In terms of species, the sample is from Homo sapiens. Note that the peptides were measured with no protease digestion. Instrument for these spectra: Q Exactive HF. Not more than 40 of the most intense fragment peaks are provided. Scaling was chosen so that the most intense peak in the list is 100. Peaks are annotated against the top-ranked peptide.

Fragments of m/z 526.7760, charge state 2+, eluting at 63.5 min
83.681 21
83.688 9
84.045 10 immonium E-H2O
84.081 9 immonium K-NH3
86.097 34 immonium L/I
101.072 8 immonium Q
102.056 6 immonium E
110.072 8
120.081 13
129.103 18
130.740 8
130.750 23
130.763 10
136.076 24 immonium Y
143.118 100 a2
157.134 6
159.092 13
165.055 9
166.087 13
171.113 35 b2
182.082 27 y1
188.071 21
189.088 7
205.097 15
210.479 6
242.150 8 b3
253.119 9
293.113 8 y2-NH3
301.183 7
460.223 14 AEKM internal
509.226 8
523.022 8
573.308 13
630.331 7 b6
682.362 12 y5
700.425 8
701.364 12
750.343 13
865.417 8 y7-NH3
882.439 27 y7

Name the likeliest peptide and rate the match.
AVAEKMLQY
Reliability: 99%